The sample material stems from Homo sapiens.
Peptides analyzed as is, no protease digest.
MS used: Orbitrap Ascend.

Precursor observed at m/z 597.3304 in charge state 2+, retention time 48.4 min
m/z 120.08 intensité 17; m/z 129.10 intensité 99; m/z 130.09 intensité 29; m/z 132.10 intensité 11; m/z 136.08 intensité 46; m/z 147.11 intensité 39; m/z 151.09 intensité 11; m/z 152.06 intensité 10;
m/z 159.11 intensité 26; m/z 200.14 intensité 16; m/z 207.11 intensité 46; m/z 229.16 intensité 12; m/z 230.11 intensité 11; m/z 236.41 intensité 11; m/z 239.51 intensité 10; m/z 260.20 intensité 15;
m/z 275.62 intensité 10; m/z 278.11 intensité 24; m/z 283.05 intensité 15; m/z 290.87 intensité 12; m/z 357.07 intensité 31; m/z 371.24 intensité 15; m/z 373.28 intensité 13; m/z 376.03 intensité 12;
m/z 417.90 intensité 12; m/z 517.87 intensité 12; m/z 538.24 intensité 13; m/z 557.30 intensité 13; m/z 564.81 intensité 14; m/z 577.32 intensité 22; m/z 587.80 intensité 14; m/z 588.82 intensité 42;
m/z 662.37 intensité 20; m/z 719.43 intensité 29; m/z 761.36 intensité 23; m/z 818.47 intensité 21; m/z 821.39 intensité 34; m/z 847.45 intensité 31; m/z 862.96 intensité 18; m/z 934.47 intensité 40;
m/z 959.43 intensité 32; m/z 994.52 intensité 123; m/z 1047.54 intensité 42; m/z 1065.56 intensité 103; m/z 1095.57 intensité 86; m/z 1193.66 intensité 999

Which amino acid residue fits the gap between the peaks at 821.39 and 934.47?
Gap 113.08: leucine or isoleucine (L/I), residue mass 113.08.

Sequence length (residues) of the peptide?
It contains 11 residues.

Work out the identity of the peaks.
147.11 y1; 260.20 y2; 373.28 y3; 662.37 y6; 847.45 y8; 994.52 y9; 1065.56 y10; 200.14 b2; 821.39 b8; 934.47 b9; 1047.54 b10; 129.10 y1-H2O; 130.09 y1-NH3; 588.82 p-NH3++; 1193.66 p; 120.08 immonium F

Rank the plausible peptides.
- KAFGQSSDLLK (99%)

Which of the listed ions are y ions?
y1, y2, y3, y6, y8, y9 and y10.

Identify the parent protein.
Zinc finger and SCAN domain-containing protein 21 (ZSCAN21, Q9Y5A6), residues 339 to 349.